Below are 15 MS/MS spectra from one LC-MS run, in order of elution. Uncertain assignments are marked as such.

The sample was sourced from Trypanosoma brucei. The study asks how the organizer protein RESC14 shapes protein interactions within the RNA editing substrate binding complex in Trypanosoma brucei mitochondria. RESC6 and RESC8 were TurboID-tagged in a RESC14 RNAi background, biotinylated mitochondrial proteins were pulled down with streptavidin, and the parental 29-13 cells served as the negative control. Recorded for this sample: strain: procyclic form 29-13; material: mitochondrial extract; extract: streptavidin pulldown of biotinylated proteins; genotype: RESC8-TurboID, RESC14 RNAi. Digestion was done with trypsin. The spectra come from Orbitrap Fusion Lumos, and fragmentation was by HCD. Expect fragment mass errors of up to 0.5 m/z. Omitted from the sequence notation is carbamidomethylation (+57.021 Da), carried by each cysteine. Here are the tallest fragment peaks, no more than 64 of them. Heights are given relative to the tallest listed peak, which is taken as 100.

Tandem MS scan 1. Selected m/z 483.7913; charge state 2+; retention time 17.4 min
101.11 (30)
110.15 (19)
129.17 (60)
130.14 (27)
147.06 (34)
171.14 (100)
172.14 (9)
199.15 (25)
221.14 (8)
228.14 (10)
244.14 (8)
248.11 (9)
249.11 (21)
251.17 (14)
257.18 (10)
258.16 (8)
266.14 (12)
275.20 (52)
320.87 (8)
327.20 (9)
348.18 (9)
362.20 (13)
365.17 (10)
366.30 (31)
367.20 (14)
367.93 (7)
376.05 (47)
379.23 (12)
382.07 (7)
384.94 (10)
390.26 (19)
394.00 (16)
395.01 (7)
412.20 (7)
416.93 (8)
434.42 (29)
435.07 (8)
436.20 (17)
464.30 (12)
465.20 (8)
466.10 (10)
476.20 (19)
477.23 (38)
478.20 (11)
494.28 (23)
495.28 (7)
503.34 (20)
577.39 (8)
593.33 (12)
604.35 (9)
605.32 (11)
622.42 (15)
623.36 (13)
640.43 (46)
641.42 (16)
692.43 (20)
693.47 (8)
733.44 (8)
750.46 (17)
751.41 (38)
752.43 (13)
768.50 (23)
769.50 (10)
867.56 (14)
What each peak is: 147.06 y1, 275.20 y2, 390.26 y3, 503.34 y4, 640.43 y5, 320.87 y5²⁺, 768.50 y6, 384.94 y6²⁺, 867.56 y7, 434.42 y7²⁺, 199.15 b2, 327.20 b3, 464.30 b4, 577.39 b5, 692.43 b6, 129.17 y1-H2O, 257.18 y2-H2O, 622.42 y5-H2O, 750.46 y6-H2O, 751.41 y6-NH3, 171.14 a2, 110.15 imm H, 641.42 y5 iso1, 693.47 b6 iso1, 752.43 y6-NH3 iso1, 769.50 y6 iso1
Proposed peptide: VVQHLDKK (0.99)
Elemental formula: C43H75N13O12 | Share of listed intensity explained: 54% | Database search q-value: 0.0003

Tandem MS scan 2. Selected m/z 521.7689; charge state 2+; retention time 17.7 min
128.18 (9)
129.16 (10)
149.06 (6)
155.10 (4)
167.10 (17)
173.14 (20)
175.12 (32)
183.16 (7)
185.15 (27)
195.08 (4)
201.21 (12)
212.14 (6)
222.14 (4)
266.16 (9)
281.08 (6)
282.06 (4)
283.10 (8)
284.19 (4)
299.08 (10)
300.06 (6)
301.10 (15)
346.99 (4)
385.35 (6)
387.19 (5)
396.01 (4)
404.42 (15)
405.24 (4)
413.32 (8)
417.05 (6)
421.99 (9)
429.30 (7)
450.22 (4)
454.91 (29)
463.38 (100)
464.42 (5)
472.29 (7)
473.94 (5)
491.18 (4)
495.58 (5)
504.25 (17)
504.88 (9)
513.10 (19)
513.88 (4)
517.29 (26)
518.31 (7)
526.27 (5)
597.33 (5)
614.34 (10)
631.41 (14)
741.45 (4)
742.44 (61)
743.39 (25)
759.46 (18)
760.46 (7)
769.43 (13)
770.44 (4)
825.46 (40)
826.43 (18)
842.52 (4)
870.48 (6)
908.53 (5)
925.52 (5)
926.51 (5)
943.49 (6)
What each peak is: no assignments
Proposed peptide: none found

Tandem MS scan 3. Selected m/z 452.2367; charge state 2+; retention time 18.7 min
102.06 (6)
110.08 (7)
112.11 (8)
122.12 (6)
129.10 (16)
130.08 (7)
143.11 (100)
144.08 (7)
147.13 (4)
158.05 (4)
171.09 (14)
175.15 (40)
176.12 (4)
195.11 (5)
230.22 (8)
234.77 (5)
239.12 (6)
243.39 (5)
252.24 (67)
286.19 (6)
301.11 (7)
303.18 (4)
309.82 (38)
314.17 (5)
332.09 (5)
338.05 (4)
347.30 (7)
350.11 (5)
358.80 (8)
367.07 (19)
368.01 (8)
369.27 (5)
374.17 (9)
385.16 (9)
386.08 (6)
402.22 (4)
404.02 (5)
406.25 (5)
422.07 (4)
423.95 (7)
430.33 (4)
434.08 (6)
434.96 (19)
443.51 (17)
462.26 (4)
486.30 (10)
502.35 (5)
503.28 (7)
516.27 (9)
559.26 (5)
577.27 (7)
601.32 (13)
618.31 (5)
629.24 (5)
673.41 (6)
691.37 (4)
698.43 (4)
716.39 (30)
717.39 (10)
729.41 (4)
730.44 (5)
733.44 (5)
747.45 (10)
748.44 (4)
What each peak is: 175.15 y1, 402.22 y3, 503.28 y4, 252.24 y4²⁺, 618.31 y5, 309.82 y5²⁺, 733.44 y6, 367.07 y6²⁺, 171.09 b2, 286.19 b3, 502.35 b5, 729.41 b7, 158.05 y1-NH3, 314.17 y2-NH3, 385.16 y3-NH3, 486.30 y4-NH3, 601.32 y5-NH3, 716.39 y6-NH3, 143.11 a2, 443.51 parent-H2O²⁺, 717.39 y6-NH3 iso1
Proposed peptide: GIDDTARR (0.90)
Elemental formula: C35H62N14O14 | Share of listed intensity explained: 60% | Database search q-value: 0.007

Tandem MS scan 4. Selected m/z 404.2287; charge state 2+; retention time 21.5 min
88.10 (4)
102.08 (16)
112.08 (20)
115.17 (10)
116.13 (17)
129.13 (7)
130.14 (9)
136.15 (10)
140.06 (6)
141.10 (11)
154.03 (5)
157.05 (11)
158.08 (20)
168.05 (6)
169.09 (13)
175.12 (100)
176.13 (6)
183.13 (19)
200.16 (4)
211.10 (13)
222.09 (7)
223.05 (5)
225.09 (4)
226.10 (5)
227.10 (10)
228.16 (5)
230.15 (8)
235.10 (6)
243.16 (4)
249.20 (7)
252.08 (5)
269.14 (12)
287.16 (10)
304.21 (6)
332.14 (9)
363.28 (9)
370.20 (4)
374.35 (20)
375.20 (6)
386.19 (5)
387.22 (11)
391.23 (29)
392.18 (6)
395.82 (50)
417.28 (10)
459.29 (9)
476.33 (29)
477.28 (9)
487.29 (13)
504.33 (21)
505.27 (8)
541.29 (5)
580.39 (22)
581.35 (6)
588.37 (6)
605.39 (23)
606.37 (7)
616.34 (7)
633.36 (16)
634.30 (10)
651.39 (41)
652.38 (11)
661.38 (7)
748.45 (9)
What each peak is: no assignments
Proposed peptide: no peptide assigned

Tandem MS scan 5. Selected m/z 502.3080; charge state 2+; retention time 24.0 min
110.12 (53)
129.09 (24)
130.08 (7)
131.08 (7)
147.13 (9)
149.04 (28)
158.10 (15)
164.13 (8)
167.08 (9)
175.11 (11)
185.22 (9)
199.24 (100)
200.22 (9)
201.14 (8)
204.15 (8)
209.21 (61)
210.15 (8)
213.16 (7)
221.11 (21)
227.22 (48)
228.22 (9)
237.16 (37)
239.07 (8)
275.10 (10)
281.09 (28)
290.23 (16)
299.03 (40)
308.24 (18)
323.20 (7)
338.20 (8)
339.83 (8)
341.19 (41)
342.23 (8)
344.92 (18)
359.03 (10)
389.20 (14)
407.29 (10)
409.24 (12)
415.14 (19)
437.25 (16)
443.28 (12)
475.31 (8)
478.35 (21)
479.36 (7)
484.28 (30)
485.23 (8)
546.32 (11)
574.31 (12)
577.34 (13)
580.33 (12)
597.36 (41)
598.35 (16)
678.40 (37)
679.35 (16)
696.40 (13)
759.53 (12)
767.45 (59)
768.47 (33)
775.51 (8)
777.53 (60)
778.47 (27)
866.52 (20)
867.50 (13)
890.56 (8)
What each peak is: 147.13 y1, 204.15 y2, 341.19 y3, 478.35 y4, 577.34 y5, 678.40 y6, 339.83 y6²⁺, 777.53 y7, 890.56 y8, 227.22 b2, 129.09 y1-H2O, 323.20 y3-H2O, 209.21 b2-H2O, 308.24 b3-H2O, 409.24 b4-H2O, 199.24 a2, 110.12 imm H, 479.36 y4 iso1, 679.35 y6 iso1, 778.47 y7 iso1
Proposed peptide: LIVTVHHGK (0.99)
Elemental formula: C46H78N14O11 | Share of listed intensity explained: 45% | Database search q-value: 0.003

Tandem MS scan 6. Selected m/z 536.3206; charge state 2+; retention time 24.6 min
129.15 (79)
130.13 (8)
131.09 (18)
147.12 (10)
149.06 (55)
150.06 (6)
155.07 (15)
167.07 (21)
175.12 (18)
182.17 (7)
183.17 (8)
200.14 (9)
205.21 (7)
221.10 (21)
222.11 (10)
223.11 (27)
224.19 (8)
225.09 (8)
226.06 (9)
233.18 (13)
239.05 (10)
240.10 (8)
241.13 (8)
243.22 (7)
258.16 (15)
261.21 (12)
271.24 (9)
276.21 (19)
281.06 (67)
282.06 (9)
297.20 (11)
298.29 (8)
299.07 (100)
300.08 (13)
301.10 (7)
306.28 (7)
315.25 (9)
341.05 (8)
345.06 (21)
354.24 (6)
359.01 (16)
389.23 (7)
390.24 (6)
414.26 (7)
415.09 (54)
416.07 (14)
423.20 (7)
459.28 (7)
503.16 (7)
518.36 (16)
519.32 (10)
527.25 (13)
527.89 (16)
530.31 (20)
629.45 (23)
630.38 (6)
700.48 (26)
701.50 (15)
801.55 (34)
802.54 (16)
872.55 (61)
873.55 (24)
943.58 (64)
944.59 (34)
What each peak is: 175.12 y1, 459.28 y4, 530.31 y5, 629.45 y6, 315.25 y6²⁺, 700.48 y7, 801.55 y8, 872.55 y9, 943.58 y10, 200.14 b2, 271.24 b3, 182.17 b2-H2O, 183.17 b2-NH3, 354.24 b4-H2O, 243.22 a3, 527.25 parent-H2O²⁺, 630.38 y6 iso1, 701.50 y7 iso1, 802.54 y8 iso1, 873.55 y9 iso1, 944.59 y10 iso1
Proposed peptide: KAATAVANGLR (0.99)
Elemental formula: C45H82N16O14 | Share of listed intensity explained: 34% | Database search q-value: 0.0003

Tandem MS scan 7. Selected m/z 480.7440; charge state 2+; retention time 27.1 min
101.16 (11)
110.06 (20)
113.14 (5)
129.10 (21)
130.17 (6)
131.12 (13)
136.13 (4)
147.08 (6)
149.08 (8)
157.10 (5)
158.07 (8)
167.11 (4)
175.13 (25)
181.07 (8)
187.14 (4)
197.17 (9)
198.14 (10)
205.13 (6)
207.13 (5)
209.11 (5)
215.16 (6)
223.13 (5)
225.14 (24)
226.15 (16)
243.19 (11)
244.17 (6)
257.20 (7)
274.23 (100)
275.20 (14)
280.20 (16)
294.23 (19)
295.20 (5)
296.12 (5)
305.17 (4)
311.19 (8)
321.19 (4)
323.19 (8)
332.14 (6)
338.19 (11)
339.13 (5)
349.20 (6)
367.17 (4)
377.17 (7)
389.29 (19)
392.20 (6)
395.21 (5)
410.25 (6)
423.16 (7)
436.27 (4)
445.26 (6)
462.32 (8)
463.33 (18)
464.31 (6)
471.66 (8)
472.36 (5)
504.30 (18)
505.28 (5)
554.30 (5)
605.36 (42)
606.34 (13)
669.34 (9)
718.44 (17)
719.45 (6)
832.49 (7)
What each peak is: 175.13 y1, 274.23 y2, 389.29 y3, 504.30 y4, 605.36 y5, 718.44 y6, 832.49 y7, 243.19 b2, 157.10 y1-H2O, 158.07 y1-NH3, 257.20 y2-NH3, 294.23 y5-H2O²⁺, 225.14 b2-H2O, 338.19 b3-H2O, 554.30 b5-H2O, 669.34 b6-H2O, 101.16 a1, 215.16 a2, 505.28 y4 iso1, 606.34 y5 iso1, 719.45 y6 iso1
Proposed peptide: QNITDDVR (0.99)
Elemental formula: C38H65N13O16 | Share of listed intensity explained: 52% | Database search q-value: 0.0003

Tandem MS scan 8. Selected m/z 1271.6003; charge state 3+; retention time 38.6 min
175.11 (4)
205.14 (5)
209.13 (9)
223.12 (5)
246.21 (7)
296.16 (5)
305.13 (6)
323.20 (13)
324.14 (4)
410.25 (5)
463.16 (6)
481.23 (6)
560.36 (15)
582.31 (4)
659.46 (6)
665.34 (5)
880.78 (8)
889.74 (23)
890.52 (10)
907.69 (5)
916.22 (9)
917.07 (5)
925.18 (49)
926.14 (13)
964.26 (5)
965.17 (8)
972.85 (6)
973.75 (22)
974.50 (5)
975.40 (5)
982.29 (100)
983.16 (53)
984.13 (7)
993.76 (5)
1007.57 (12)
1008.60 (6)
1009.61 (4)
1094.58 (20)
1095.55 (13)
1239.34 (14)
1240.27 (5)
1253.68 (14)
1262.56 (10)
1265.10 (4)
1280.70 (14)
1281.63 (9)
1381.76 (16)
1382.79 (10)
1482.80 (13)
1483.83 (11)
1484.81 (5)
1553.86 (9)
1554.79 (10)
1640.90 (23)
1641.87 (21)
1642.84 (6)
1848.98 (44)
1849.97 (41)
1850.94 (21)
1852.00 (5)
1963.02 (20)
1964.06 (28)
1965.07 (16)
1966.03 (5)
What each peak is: no assignments
Proposed peptide: unassigned

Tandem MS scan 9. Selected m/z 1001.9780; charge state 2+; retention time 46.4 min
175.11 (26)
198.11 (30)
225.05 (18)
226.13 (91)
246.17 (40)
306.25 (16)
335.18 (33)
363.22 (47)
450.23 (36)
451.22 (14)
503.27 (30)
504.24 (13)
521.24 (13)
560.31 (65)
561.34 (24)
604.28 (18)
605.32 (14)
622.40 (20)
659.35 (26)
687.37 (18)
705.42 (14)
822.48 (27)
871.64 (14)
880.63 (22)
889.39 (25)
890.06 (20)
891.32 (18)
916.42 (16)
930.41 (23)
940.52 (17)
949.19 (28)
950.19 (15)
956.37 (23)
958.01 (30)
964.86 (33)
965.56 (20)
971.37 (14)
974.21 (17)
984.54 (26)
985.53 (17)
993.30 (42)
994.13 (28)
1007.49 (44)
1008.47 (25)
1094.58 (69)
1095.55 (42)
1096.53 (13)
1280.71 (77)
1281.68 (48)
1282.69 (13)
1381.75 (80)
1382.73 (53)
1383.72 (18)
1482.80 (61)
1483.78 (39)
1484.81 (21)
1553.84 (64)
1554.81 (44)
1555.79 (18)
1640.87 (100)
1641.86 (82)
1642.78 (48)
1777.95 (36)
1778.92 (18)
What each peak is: no assignments
Proposed peptide: unidentified

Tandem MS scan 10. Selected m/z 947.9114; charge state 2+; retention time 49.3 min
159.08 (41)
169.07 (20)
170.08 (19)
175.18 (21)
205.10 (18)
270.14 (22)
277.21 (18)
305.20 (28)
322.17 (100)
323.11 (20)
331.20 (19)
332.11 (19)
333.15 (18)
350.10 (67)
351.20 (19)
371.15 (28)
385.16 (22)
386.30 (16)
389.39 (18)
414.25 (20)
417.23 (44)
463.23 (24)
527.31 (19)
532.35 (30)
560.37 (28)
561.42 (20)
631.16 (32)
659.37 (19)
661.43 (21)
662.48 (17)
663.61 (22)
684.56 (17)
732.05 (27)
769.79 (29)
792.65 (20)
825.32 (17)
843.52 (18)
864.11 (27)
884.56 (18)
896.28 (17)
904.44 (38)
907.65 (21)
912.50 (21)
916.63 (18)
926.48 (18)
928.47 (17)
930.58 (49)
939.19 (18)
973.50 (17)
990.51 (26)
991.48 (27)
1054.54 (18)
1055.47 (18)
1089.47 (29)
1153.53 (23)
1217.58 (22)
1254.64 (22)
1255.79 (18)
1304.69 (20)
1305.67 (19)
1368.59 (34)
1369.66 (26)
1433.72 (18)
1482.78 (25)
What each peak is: 175.18 y1, 417.23 y3, 532.35 y4, 631.16 y5, 1054.54 y8, 1217.58 y9, 350.10 b2, 463.23 b3, 560.37 b4-NH3, 661.43 b5-NH3, 322.17 a2, 939.19 parent-H2O²⁺, 351.20 b2 iso1
Proposed peptide: WYLNTYM[Oxidation]EM[Oxidation]VDNQR (0.99)
Elemental formula: C82H119N21O27S2 | Share of listed intensity explained: 28% | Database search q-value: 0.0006

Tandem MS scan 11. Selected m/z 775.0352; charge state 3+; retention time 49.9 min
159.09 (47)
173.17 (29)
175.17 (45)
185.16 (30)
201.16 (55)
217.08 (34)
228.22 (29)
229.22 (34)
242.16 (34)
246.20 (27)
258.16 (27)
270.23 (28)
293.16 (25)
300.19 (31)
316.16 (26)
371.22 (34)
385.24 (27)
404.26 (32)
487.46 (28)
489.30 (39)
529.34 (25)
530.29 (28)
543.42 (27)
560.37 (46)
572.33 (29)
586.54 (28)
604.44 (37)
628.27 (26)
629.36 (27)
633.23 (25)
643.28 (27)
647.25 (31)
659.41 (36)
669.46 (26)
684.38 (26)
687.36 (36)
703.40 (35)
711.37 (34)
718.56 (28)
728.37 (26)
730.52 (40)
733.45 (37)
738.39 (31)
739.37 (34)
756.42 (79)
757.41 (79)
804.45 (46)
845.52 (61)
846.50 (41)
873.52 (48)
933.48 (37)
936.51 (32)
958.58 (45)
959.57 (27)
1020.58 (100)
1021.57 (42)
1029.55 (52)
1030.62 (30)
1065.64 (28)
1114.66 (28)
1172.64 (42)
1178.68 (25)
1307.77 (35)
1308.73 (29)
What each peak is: 175.17 y1, 246.20 y2, 489.30 y5, 604.44 y6, 733.45 y7, 804.45 y8, 933.48 y9, 1020.58 y10, 228.22 b2, 572.33 b5, 687.36 b6, 873.52 b8, 669.46 b6-H2O, 756.42 b7-H2O, 757.41 b7-NH3, 643.28 b12-H2O²⁺, 1021.57 y10 iso1
Proposed peptide: RAACIDSVTESISEAEDATAAR (0.99)
Elemental formula: C92H155N29O39S | Share of listed intensity explained: 33% | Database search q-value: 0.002

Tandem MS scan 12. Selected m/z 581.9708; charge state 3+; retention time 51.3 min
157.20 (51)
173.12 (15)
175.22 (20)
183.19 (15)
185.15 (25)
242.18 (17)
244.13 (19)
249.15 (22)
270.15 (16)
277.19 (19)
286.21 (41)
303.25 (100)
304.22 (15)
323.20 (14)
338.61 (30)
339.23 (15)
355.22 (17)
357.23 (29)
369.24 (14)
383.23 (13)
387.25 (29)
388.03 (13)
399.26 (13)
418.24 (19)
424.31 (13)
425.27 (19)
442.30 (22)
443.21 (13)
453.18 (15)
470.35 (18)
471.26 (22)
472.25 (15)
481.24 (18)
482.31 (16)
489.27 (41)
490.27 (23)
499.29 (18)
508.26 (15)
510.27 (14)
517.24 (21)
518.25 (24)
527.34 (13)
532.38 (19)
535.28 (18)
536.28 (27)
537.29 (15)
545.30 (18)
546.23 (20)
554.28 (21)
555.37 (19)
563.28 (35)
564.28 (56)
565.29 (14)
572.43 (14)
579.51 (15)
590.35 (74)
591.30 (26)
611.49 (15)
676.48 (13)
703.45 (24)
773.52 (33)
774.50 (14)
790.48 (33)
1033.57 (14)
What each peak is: 175.22 y1, 303.25 y2, 418.24 y3, 489.27 y4, 590.35 y5, 703.45 y6, 790.48 y7, 1033.57 y9, 517.24 y9²⁺, 185.15 b2, 357.23 b4, 470.35 b5, 286.21 y2-NH3, 471.26 y4-H2O, 339.23 b4-H2O, 442.30 a5, 157.20 a2 or y1-H2O, 591.30 y5 iso1
Proposed peptide: ALDGLLQDQSLTADQR (0.99)
Elemental formula: C72H122N22O28 | Share of listed intensity explained: 41% | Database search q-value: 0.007

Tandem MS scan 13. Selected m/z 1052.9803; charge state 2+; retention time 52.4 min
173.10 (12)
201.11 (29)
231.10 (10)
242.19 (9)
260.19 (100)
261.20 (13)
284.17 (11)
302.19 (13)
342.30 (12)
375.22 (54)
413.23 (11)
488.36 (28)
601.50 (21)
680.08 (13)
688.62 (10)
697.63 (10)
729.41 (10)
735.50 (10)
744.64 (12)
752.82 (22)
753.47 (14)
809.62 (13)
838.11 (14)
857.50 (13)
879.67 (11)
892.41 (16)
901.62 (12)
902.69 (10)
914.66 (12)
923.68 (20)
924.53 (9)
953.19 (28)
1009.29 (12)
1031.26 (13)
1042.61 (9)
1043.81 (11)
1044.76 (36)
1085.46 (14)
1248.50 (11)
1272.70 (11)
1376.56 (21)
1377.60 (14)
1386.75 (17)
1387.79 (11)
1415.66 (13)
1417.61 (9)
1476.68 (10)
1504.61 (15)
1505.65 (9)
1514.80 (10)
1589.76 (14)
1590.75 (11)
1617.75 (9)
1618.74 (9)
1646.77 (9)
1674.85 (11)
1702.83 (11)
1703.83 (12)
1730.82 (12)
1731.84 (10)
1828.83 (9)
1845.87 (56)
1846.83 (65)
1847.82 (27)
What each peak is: no assignments
Proposed peptide: unidentified

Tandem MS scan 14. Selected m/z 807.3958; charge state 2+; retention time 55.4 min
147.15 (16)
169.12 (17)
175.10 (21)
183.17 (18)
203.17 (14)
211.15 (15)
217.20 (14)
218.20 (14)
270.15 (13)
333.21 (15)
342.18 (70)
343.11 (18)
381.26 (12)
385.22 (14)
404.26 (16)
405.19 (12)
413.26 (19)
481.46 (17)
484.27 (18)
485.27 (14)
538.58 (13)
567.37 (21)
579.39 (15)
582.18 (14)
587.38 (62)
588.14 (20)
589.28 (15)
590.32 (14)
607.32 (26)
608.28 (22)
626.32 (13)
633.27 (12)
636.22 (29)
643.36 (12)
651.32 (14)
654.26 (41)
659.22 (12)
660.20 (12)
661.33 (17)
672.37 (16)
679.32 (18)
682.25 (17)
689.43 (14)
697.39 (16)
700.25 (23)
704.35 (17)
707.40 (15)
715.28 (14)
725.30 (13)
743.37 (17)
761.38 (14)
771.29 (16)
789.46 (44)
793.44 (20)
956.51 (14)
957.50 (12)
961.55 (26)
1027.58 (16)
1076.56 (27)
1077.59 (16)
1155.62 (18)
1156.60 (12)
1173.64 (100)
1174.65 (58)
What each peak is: no assignments
Proposed peptide: none found

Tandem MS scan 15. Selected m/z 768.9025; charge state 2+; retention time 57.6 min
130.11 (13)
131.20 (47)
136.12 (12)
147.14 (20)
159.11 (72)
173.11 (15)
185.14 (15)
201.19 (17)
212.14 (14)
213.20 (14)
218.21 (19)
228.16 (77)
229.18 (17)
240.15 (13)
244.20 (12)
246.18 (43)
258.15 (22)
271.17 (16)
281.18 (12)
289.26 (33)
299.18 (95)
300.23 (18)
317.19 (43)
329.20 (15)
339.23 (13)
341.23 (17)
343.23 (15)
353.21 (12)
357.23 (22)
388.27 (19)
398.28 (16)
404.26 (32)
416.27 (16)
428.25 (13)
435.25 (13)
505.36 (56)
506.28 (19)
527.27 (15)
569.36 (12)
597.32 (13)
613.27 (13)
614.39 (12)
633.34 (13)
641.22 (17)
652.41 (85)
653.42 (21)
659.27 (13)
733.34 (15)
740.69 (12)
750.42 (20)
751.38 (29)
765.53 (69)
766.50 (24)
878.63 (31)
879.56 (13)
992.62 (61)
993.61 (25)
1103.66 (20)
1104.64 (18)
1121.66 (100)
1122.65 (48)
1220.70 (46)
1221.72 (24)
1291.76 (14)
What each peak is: 147.14 y1, 289.26 y3, 404.26 y4, 505.36 y5, 652.41 y6, 765.53 y7, 878.63 y8, 992.62 y9, 1121.66 y10, 1220.70 y11, 1291.76 y12, 159.11 b2, 246.18 b3, 317.19 b4, 416.27 b5, 659.27 b7, 130.11 y1-NH3, 201.19 y2-NH3, 271.17 y3-H2O, 1103.66 y10-H2O, 228.16 b3-H2O, 299.18 b4-H2O, 398.28 b5-H2O, 527.27 b6-H2O, 131.20 a2, 388.27 a5, 218.21 y2 or a3, 506.28 y5 iso1, 653.42 y6 iso1, 766.50 y7 iso1, 879.56 y8 iso1, 993.61 y9 iso1, 1122.65 y10 iso1, 1221.72 y11 iso1
Proposed peptide: SASAVENLLFTDAAK (0.99)
Elemental formula: C67H109N17O24 | Share of listed intensity explained: 73% | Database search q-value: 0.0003